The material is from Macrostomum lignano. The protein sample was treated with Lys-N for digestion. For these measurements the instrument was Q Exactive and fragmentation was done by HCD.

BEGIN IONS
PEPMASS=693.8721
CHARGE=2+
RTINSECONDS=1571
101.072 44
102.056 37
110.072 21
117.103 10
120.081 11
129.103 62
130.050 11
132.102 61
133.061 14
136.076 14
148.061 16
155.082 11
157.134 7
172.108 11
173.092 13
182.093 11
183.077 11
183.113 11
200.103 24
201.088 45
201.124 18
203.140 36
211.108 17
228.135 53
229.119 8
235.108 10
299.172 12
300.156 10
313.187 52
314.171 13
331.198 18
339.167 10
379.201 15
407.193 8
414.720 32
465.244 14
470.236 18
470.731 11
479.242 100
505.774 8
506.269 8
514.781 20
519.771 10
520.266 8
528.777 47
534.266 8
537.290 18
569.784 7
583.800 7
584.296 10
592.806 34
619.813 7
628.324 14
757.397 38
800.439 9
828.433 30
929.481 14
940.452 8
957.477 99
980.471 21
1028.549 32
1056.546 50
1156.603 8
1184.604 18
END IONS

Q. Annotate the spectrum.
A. 479.242 b9(2+) | 957.477 b9 | 132.102 y1 | 228.135 internal-VQ | 313.187 y3-H2O | 1056.546 b10 | 528.777 b10(2+) | 201.088 internal-AE | 101.072 imm Q | 757.397 b7 | 102.056 imm E | 203.140 y2 | 592.806 b11(2+) | 1028.549 a10 | 414.720 b8(2+) | 828.433 b8 | 200.103 internal-QA | 470.236 b9-H2O(2+) | 1184.604 b11 | 331.198 y3 | 201.124 internal-EV-CO | 211.108 internal-EV-H2O | 379.201 b7(2+) | 628.324 b12(2+) | 929.481 a9 | 314.171 y3-NH3 | 173.092 internal-AE-CO | 299.172 internal-VQA | 172.108 internal-QA-CO | 470.731 b9-NH3(2+) | 183.077 internal-AE-H2O | 584.296 b11-NH3(2+) | 300.156 internal-AEV | 519.771 b10-H2O(2+) | 800.439 a8 | 229.119 internal-EV | 520.266 b10-NH3(2+) | 940.452 b9-NH3 | 1156.603 a11 | 583.800 b11-H2O(2+) | 619.813 b12-NH3(2+)

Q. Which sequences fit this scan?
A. KRASNAEAEVQAL 0.99

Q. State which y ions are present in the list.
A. y1, y2 and y3.

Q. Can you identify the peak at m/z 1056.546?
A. The m/z 1056.546 peak is b10, meaning the first 10 residues (KRASNAEAEV), charge 1+.

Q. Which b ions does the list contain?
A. b7, b8, b9, b10, b11 and b12.